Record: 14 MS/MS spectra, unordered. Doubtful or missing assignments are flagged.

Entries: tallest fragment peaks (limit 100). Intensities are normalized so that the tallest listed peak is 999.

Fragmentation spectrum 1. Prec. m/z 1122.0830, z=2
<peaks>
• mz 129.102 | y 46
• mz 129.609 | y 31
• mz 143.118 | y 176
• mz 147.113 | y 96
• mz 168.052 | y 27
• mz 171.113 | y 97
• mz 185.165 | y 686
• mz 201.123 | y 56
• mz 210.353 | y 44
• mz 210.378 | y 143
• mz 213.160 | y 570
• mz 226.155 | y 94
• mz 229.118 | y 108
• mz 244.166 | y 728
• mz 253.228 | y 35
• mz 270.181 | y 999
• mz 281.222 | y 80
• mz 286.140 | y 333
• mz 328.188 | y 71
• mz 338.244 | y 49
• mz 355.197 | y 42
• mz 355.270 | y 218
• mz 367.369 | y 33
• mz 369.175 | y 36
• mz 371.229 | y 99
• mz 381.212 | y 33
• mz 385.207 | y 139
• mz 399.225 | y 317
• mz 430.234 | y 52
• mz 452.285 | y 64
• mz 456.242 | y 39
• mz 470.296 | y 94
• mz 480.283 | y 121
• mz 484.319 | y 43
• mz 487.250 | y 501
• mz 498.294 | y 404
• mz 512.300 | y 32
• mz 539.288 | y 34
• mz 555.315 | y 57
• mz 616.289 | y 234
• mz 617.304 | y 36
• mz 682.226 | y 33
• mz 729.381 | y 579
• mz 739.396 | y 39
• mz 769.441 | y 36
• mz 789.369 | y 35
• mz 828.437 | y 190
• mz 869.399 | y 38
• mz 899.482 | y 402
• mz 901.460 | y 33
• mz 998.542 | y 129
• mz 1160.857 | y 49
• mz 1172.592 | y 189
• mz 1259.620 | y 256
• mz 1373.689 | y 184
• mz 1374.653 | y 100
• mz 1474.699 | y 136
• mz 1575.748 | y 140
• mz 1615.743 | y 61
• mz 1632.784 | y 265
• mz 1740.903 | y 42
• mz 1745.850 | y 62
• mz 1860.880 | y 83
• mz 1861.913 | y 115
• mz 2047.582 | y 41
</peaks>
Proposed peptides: {"VIGIDLGTTNSC[+71.0371]VAVLEGGEPK": 0.90}
Observed mass: 2242.151 Da
Annotation:
| m/z | ion |
|---|---|
| 129.102 | y1-H2O |
| 143.118 | int IG-CO |
| 147.113 | y1 |
| 171.113 | int IG |
| 185.165 | a2 |
| 201.123 | int ID-CO |
| 213.160 | b2 |
| 226.155 | y2-H2O |
| 229.118 | int ID |
| 244.166 | y2 |
| 270.181 | b3 |
| 286.140 | int GID |
| 355.197 | y3-H2O |
| 399.225 | int IGID |
| 430.234 | y4 |
| 470.296 | a5 |
| 480.283 | b5-H2O |
| 487.250 | y5 |
| 498.294 | b5 |
| 616.289 | y6 |
| 729.381 | y7 |
| 769.441 | b8 |
| 828.437 | y8 |
| 899.482 | y9 |
| 998.542 | y10 |
| 1172.592 | y11 |
| 1259.620 | y12 |
| 1373.689 | y13 |
| 1474.699 | y14 |
| 1575.748 | y15 |
| 1615.743 | y16-NH3 |
| 1632.784 | y16 |
| 1745.850 | y17 |
| 1860.880 | y18 |

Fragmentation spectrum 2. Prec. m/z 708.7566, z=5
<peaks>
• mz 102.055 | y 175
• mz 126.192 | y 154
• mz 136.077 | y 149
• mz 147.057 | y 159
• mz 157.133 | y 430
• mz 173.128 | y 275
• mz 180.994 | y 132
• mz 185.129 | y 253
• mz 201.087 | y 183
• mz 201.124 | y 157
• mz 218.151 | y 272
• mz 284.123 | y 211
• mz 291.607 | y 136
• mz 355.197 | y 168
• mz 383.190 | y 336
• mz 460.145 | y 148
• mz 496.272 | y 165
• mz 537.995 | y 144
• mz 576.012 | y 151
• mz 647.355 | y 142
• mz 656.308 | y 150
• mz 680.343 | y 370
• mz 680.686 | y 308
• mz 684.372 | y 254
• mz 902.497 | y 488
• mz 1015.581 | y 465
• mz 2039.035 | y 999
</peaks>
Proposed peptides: {"ALDSAIIAAADEC[+71.0371]SVPAGGALAVDRHEFAASVTNR": 0.60}
Observed mass: 3538.747 Da
Annotation:
| m/z | ion |
|---|---|
| 102.055 | imm E |
| 157.133 | a2 |
| 185.129 | b2 |
| 355.197 | int SVPA |
| 647.355 | y6 |
| 680.343 | y20^3+ |
| 2039.035 | b22 |

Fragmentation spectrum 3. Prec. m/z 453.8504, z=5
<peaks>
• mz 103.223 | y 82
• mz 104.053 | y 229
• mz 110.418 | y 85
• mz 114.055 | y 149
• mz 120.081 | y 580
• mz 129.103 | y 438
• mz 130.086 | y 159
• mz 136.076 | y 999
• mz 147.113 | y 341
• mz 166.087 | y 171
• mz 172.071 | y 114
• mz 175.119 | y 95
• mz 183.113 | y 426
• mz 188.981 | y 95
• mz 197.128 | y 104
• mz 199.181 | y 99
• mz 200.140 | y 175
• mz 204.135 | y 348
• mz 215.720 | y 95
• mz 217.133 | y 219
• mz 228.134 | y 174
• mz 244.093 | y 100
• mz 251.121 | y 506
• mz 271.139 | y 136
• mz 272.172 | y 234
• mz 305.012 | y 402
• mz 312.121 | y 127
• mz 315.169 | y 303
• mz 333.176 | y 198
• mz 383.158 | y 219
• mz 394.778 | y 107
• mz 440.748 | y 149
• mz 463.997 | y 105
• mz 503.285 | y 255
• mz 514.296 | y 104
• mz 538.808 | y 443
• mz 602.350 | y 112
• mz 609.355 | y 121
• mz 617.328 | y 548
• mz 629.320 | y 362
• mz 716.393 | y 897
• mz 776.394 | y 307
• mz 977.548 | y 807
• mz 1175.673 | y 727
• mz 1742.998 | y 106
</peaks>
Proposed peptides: {"RRPRPNVAEVM(ox)NIVGNIEGK": 0.90}
Calculated mass: 2264.2172 Da
Bond coverage: 7 of 19
Observed mass: 2264.216 Da
Annotation:
| m/z | ion |
|---|---|
| 104.053 | imm M |
| 129.103 | y1-H2O |
| 130.086 | y1-NH3 |
| 147.113 | y1 |
| 204.135 | y2 |
| 271.139 | int VGN |
| 315.169 | y3-H2O |
| 333.176 | y3 |
| 538.808 | b9^2+ |
| 617.328 | y6 |
| 716.393 | y7 |
| 1175.673 | b10 |

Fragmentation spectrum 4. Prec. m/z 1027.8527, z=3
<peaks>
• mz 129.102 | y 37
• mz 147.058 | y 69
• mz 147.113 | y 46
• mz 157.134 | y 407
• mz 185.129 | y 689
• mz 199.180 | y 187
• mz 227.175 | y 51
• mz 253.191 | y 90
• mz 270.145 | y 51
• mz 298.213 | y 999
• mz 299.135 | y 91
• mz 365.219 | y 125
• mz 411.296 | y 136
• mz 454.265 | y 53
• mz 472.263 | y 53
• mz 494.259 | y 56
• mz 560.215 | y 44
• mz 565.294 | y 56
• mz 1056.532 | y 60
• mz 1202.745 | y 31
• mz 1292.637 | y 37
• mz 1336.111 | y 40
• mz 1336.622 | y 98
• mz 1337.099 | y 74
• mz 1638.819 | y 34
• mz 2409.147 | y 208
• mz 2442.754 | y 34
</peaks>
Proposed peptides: {"AILIC[+71.0371]SPSNPTGSVYSKEELNEIAEFAK": 0.90}
Observed mass: 3080.536 Da
Annotation:
| m/z | ion |
|---|---|
| 129.102 | y1-H2O |
| 147.113 | y1 |
| 157.134 | a2 |
| 185.129 | b2 |
| 199.180 | int IL-CO |
| 227.175 | int IL |
| 298.213 | b3 |
| 299.135 | int PSN |
| 365.219 | y3 |
| 411.296 | b4 |
| 494.259 | y4 |
| 565.294 | y5 |
| 1056.532 | y19^2+ |
| 1292.637 | y11 |

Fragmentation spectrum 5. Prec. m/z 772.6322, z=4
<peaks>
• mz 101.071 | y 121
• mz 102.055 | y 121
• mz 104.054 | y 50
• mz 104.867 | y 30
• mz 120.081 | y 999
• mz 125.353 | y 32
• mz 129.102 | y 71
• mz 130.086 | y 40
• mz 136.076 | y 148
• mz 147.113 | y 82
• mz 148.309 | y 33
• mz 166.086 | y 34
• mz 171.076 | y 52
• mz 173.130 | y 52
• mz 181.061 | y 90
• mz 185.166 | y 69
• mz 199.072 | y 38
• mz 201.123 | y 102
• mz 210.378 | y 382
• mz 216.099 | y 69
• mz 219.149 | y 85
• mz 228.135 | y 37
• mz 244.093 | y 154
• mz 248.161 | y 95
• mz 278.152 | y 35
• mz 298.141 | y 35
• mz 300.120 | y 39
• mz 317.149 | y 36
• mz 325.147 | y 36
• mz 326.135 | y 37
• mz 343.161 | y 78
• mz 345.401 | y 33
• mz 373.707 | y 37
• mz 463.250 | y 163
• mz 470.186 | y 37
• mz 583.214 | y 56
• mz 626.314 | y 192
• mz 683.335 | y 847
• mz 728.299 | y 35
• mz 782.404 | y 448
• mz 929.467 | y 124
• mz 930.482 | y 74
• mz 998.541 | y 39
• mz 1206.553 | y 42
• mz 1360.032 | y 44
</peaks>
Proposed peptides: {"QDVGSMQVQGGALRDVTVESTFVGYSQTK": 0.90}
Calculated mass: 3086.4979 Da
Bond coverage: 9 of 28
Observed mass: 3086.500 Da
Annotation:
| m/z | ion |
|---|---|
| 101.071 | a1 |
| 102.055 | imm E |
| 104.054 | imm M |
| 120.081 | imm F |
| 129.102 | y1-H2O |
| 130.086 | y1-NH3 |
| 136.076 | imm Y |
| 147.113 | y1 |
| 173.130 | int VT-CO |
| 201.123 | int VT |
| 216.099 | a2 |
| 228.135 | int QV |
| 244.093 | b2 |
| 248.161 | y2 |
| 325.147 | b3-H2O |
| 326.135 | b3-NH3 |
| 343.161 | b3 |
| 463.250 | y4 |
| 470.186 | b5-NH3 |
| 626.314 | y5 |
| 683.335 | y6 |
| 728.299 | b7-H2O |
| 782.404 | y7 |
| 929.467 | y8 |

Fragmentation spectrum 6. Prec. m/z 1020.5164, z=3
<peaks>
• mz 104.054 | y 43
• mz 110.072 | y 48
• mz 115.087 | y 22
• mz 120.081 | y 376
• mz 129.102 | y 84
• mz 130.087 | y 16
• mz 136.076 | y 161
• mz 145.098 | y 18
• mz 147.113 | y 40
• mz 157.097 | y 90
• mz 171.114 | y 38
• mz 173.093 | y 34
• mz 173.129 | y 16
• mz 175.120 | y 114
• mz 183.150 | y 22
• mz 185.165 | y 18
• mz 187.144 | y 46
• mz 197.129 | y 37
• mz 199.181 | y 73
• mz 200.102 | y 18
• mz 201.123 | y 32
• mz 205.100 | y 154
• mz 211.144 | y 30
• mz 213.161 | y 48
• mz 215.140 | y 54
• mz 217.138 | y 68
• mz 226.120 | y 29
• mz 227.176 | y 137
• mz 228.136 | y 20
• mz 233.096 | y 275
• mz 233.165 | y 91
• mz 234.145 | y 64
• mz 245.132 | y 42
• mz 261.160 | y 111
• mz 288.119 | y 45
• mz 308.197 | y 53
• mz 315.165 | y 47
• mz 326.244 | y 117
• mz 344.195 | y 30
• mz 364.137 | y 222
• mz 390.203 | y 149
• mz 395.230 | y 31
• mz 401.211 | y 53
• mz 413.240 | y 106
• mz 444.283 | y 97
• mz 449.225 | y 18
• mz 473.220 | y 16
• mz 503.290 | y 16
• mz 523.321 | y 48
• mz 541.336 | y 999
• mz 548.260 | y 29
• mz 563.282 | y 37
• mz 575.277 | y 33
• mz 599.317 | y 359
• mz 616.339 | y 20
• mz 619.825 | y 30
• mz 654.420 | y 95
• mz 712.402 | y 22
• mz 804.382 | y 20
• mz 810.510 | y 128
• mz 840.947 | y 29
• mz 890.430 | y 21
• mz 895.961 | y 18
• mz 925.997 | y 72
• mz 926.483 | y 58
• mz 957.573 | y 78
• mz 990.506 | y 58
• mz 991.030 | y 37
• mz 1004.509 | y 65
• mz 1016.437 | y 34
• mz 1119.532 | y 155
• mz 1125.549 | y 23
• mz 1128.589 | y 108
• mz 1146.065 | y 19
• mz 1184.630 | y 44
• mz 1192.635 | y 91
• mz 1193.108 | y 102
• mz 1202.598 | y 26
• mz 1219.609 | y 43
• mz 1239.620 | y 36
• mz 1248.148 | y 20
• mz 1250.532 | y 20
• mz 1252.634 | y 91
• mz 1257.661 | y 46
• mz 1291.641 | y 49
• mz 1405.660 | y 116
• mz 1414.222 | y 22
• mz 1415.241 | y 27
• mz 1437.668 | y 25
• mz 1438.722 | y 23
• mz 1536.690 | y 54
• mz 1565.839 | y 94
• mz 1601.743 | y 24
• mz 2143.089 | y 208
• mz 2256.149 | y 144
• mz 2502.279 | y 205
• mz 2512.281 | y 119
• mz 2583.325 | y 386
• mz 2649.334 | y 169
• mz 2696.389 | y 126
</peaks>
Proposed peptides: {"TMMIAQQLYEGIDLGREGTVGLITYMR": 0.99}
Calculated mass: 3058.5290 Da
Bond coverage: 13 of 26
Observed mass: 3058.527 Da
Annotation:
| m/z | ion |
|---|---|
| 104.054 | imm M |
| 136.076 | imm Y |
| 175.120 | y1 |
| 205.100 | a2 |
| 233.096 | b2 |
| 288.119 | int EGT |
| 315.165 | int GTVG |
| 364.137 | b3 |
| 390.203 | y6-NH3^2+ |
| 548.260 | b5 |
| 804.382 | b7 |
| 840.947 | y15^2+ |
| 925.997 | y17^2+ |
| 990.506 | y18^2+ |
| 1128.589 | y20^2+ |
| 1192.635 | y21^2+ |
| 1239.620 | y11 |
| 1248.148 | y22-NH3^2+ |
| 1414.222 | y25^2+ |
| 1565.839 | y14 |
| 2143.089 | y19 |
| 2256.149 | y20 |
| 2512.281 | y22 |
| 2583.325 | y23 |
| 2696.389 | y24 |

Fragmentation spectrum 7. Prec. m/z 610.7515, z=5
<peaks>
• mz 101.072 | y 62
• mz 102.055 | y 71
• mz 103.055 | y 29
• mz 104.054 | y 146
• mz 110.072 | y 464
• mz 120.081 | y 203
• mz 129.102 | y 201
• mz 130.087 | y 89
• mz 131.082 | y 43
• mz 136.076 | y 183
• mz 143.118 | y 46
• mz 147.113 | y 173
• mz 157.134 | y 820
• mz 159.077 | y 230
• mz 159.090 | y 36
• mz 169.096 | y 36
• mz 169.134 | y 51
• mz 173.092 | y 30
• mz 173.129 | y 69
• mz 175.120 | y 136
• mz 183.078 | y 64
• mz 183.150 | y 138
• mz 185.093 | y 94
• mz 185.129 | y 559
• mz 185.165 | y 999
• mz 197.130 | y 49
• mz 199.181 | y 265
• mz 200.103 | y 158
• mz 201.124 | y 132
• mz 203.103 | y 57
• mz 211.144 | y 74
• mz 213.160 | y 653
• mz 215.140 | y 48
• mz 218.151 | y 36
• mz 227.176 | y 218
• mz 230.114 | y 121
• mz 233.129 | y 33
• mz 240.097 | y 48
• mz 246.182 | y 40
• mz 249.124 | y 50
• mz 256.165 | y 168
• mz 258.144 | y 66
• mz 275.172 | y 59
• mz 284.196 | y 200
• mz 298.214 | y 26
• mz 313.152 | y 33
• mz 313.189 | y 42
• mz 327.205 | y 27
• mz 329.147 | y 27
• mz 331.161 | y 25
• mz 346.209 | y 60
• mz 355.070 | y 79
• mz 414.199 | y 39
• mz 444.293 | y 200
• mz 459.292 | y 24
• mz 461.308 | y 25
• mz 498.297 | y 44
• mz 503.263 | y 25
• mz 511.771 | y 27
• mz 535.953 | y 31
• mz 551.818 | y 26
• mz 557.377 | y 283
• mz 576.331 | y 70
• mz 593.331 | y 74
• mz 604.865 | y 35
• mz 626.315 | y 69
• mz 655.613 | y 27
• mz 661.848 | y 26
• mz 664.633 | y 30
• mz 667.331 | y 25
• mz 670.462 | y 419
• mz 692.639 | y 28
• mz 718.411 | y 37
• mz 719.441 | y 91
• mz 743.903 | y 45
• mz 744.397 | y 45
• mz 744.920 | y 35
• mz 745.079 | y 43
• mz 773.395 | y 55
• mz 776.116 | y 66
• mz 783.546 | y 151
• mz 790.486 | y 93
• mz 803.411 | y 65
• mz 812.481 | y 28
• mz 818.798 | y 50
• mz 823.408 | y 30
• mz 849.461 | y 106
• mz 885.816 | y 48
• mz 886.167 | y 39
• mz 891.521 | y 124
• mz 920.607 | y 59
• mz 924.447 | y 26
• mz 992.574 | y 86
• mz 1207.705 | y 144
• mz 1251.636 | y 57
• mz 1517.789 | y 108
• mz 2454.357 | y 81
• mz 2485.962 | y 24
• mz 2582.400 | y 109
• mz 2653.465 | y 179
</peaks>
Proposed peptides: {"VLALAQEEALRLGHNNIGTEHILLGLVR": 0.90}
Calculated mass: 3048.7196 Da
Bond coverage: 12 of 27
Observed mass: 3048.721 Da
Annotation:
| m/z | ion |
|---|---|
| 101.072 | imm Q |
| 102.055 | imm E |
| 110.072 | imm H |
| 175.120 | y1 |
| 185.165 | a2 |
| 213.160 | b2 |
| 256.165 | int ALA |
| 284.196 | b3 |
| 298.214 | int LAL |
| 313.189 | int LAQ |
| 329.147 | int AQE |
| 444.293 | y4 |
| 557.377 | y5 |
| 670.462 | y6 |
| 783.546 | y7 |
| 818.798 | y22^3+ |
| 920.607 | y8 |
| 1207.705 | y11 |
| 2454.357 | y22 |
| 2582.400 | y23 |
| 2653.465 | y24 |

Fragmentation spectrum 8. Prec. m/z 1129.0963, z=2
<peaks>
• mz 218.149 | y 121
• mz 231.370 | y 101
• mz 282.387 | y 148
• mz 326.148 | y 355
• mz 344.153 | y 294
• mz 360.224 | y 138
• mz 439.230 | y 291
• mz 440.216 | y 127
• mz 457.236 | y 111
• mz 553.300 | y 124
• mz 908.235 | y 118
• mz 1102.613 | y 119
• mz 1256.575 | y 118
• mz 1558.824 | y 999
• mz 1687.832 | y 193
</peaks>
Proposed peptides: {"AGNTIIEPTSGNTGIGLAMVAAAK": 0.90}
Calculated mass: 2256.1784 Da
Bond coverage: 7 of 23
Observed mass: 2256.178 Da
Annotation:
| m/z | ion |
|---|---|
| 218.149 | y2 |
| 326.148 | b4-H2O |
| 344.153 | b4 |
| 360.224 | y4 |
| 439.230 | b5-H2O |
| 440.216 | b5-NH3 |
| 457.236 | b5 |
| 553.300 | b6-NH3 |
| 1102.613 | y12 |
| 1558.824 | y17 |
| 1687.832 | y18 |

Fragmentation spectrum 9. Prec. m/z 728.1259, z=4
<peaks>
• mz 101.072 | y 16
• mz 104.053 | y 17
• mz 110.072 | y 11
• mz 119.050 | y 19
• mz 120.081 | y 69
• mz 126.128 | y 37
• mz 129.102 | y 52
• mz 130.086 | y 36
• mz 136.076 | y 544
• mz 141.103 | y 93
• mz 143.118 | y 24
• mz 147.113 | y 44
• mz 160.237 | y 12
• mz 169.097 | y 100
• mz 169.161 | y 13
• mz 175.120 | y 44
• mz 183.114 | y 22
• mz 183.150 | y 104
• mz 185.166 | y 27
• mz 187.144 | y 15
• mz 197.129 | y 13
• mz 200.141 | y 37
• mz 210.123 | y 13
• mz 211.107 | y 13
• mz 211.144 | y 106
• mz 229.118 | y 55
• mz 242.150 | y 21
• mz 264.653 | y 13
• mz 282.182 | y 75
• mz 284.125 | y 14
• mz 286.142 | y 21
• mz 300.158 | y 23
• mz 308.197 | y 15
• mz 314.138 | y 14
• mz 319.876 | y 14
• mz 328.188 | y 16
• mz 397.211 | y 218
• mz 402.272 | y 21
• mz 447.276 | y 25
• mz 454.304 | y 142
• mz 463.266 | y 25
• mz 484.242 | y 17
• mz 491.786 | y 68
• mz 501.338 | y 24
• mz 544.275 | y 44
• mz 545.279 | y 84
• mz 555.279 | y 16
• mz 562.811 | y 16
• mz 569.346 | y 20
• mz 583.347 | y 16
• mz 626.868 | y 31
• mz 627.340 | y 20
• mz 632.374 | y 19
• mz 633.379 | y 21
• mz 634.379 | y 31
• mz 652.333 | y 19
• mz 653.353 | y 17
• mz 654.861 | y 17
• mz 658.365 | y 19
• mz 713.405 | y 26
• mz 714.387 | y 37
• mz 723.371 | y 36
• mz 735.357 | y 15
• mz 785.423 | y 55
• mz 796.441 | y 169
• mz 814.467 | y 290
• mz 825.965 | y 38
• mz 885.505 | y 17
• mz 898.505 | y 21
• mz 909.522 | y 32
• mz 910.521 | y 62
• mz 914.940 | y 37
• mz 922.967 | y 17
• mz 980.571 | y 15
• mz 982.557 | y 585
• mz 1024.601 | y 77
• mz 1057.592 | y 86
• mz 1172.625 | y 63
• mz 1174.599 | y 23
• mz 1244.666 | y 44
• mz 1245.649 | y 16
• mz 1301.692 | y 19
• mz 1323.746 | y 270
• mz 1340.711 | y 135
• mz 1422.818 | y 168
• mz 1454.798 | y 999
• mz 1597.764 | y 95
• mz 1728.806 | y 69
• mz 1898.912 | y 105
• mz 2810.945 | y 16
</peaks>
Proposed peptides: {"SGALRDM(ox)VQNHIMQMVALLAMEPPIK": 0.50, "SGALRDMVQNHIM(ox)QMVALLAMEPPIK": 0.40}
The doubt is over which residue is modified.
Observed mass: 2908.474 Da
Annotation (top candidate):
| m/z | ion |
|---|---|
| 101.072 | imm Q |
| 104.053 | imm M |
| 110.072 | imm H |
| 129.102 | y1-H2O |
| 130.086 | y1-NH3 |
| 147.113 | y1 |
| 454.304 | y4 |
| 583.347 | y5 |
| 714.387 | y6 |
| 735.357 | b13^2+ |
| 785.423 | y7 |
| 898.505 | y8 |
| 1597.764 | b14 |
| 1728.806 | b15 |
| 1898.912 | b17 |

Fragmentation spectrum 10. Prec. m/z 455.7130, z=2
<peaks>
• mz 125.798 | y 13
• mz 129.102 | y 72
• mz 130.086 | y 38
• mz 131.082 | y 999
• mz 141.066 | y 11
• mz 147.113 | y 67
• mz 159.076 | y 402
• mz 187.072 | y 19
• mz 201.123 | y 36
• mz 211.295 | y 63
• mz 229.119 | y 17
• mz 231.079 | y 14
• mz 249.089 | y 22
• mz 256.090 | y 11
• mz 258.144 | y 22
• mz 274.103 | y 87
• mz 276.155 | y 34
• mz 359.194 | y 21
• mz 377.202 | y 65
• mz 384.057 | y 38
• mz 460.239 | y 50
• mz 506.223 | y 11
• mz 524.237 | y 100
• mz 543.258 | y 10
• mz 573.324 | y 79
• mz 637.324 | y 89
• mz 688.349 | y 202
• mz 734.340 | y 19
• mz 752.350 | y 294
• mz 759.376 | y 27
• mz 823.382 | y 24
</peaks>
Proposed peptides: {"SADLM(ox)TEK": 0.99}
Calculated mass: 909.4113 Da
Bond coverage: 7 of 7
Observed mass: 909.411 Da
Annotation:
| m/z | ion |
|---|---|
| 129.102 | y1-H2O |
| 130.086 | y1-NH3 |
| 131.082 | a2 |
| 141.066 | b2-H2O |
| 147.113 | y1 |
| 159.076 | b2 |
| 187.072 | int AD |
| 201.123 | int DL-CO |
| 229.119 | int DL |
| 231.079 | int M(ox)T-H2O |
| 249.089 | int M(ox)T |
| 256.090 | b3-H2O |
| 258.144 | y2-H2O |
| 274.103 | b3 |
| 276.155 | y2 |
| 359.194 | y3-H2O |
| 377.202 | y3 |
| 460.239 | y4-CH4SO |
| 506.223 | y4-H2O |
| 524.237 | y4 |
| 573.324 | y5-CH4SO |
| 637.324 | y5 |
| 688.349 | y6-CH4SO |
| 734.340 | y6-H2O |
| 752.350 | y6 |
| 823.382 | y7 |

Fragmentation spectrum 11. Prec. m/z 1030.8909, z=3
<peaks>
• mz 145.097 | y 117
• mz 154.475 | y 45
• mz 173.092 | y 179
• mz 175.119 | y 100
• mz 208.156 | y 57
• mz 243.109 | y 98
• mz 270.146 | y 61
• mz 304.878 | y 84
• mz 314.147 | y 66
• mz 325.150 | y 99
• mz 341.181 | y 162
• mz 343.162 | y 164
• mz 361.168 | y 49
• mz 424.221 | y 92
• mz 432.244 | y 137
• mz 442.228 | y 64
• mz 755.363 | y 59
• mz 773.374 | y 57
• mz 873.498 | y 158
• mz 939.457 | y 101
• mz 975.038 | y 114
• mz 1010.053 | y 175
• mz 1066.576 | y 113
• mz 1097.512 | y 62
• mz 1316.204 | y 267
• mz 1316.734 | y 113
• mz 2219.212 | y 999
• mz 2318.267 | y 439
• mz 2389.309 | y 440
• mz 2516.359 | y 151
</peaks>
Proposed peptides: {"TATSVNQAVSIASDIGYPVLVRPSYVLGGR": 0.90}
Calculated mass: 3089.6509 Da
Bond coverage: 10 of 29
Observed mass: 3089.651 Da
Annotation:
| m/z | ion |
|---|---|
| 145.097 | a2 |
| 173.092 | b2 |
| 175.119 | y1 |
| 243.109 | int NQ |
| 314.147 | int NQA |
| 343.162 | b4-H2O |
| 361.168 | b4 |
| 442.228 | b5-H2O |
| 755.363 | b8-H2O |
| 773.374 | b8 |
| 873.498 | y16^2+ |
| 1010.053 | y19^2+ |
| 1066.576 | y20^2+ |
| 1316.204 | y25^2+ |
| 2219.212 | y21 |
| 2318.267 | y22 |
| 2389.309 | y23 |

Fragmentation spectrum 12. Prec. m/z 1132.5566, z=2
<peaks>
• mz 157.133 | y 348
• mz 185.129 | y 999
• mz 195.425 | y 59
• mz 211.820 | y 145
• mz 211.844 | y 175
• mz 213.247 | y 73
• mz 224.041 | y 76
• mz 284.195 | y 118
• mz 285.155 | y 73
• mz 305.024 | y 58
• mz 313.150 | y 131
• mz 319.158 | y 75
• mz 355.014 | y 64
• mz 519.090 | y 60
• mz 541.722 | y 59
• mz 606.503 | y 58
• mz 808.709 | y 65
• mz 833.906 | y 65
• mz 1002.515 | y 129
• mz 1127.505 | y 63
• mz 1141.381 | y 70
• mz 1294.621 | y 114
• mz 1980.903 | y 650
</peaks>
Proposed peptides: {"ALVPSGASTGEYEAVELRDGDK": 0.60}
Observed mass: 2263.099 Da
Annotation:
| m/z | ion |
|---|---|
| 157.133 | a2 |
| 185.129 | b2 |
| 284.195 | b3 |
| 313.150 | int PSGA |
| 319.158 | y3 |
| 1002.515 | y9 |
| 1294.621 | y11 |
| 1980.903 | y19 |

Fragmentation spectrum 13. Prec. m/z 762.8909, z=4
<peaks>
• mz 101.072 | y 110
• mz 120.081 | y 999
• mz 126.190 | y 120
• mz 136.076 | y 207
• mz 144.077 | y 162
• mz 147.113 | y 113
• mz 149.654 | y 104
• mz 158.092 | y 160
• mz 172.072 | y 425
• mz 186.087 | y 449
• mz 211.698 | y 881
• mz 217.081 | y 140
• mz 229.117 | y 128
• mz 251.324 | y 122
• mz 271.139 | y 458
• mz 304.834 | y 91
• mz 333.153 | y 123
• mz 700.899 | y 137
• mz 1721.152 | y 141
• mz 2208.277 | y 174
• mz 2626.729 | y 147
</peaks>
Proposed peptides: {"NGVNAFFDENADLQLSETAKHFIAGIVK": 0.60}
Observed mass: 3047.534 Da
Annotation:
| m/z | ion |
|---|---|
| 101.072 | imm Q |
| 120.081 | imm F |
| 144.077 | a2 |
| 147.113 | y1 |
| 158.092 | int NA-CO |
| 172.072 | b2 |
| 186.087 | int NA |
| 217.081 | int SE |
| 229.117 | int DL |
| 271.139 | b3 |
| 700.899 | y13^2+ |

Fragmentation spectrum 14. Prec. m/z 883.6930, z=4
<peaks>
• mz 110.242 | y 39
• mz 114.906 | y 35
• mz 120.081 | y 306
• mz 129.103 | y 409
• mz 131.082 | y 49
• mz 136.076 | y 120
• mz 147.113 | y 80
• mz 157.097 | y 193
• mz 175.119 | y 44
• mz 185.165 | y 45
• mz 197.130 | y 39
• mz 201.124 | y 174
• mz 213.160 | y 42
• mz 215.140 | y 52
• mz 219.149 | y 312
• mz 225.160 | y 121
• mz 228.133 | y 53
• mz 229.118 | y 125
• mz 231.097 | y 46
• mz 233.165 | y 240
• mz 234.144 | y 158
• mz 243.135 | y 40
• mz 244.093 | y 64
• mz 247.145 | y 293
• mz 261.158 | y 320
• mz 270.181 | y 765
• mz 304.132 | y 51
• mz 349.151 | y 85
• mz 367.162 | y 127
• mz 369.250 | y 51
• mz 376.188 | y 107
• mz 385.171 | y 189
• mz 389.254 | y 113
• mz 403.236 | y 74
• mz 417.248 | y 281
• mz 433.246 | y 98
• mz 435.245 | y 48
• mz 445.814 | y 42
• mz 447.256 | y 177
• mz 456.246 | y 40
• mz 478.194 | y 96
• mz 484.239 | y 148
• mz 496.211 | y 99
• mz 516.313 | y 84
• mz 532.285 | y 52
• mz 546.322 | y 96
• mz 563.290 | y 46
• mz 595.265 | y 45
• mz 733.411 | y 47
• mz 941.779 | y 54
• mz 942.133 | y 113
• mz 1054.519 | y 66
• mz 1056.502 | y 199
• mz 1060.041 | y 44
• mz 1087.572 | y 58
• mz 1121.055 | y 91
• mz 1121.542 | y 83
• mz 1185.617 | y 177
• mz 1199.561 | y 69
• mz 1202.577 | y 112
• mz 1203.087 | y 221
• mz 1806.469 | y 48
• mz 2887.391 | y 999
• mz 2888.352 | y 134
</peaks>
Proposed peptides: {"GVIFVEPGTEVYEGM(ox)IVGEHNRDNDLVVNVSK": 0.90}
Calculated mass: 3530.7351 Da
Bond coverage: 11 of 31
Observed mass: 3530.743 Da
Annotation:
| m/z | ion |
|---|---|
| 120.081 | imm F |
| 129.103 | a2 |
| 136.076 | imm Y |
| 147.113 | y1 |
| 157.097 | b2 |
| 185.165 | int VI-CO |
| 201.124 | int VE-CO |
| 213.160 | int VI |
| 219.149 | int FV-CO |
| 229.118 | int VE |
| 231.097 | int TE |
| 233.165 | int IF-CO |
| 234.144 | y2 |
| 247.145 | int FV |
| 261.158 | int IF |
| 270.181 | b3 |
| 376.188 | int FVE |
| 385.171 | int EPGT |
| 389.254 | a4 |
| 417.248 | b4 |
| 447.256 | y4 |
| 484.239 | int PGTEV |
| 516.313 | b5 |
| 546.322 | y5 |
| 1121.055 | y20^2+ |
| 1202.577 | y21^2+ |
| 1203.087 | y21^2+ iso1 |
| 2887.391 | b26 |

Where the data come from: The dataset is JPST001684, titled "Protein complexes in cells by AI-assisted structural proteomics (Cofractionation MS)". The sample originates from Bacillus subtilis subsp. subtilis str. 168. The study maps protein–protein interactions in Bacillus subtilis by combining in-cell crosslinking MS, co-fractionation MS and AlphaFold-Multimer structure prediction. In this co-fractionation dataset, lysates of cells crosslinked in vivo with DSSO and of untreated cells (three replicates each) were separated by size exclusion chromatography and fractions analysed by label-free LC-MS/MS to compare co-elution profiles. Proteolysis was carried out with trypsin. The experiment used Q Exactive as its mass spectrometer.